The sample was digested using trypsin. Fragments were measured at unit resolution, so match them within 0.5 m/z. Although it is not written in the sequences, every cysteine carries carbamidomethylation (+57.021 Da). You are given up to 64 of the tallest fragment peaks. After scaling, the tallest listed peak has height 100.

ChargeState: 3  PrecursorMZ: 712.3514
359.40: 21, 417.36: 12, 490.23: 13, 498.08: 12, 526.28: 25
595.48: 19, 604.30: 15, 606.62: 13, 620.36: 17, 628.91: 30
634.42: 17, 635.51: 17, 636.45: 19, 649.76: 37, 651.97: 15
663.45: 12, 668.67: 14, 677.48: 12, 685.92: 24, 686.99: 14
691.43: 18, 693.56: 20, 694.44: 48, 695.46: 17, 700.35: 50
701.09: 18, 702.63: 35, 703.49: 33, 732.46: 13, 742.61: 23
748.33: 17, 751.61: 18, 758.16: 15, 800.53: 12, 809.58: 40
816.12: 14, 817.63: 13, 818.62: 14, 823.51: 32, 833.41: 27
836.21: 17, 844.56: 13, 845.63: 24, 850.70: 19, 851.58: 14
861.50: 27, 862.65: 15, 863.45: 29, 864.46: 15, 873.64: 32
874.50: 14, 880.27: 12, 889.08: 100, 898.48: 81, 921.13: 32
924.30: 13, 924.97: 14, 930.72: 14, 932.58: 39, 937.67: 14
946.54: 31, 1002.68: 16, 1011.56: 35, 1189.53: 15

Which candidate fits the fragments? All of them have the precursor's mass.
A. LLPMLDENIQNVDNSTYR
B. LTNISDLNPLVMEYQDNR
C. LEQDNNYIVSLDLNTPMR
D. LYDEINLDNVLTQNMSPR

D - LYDEINLDNVLTQNMSPR. b and y ions matched: 2 for A, 2 for B, 2 for C and 14 for D.

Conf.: 0.99
Assignments: 889.08 is b15++, 694.44 is y12++, 932.58 is b16++, 1011.56 is y17++, 702.63 is b12++, 823.51 is b14++, 946.54 is y8, 861.50 is b7, 833.41 is y7, 359.40 is y3, 693.56 is b12-H2O++, 595.48 is b10++, 751.61 is y13++, 748.33 is b6, 634.42 is b5, 604.30 is y5, 651.97 is b11++, 862.65 is b7 iso1, 1189.53 is b10, 732.46 is y6, 490.23 is y4, 417.36 is y7++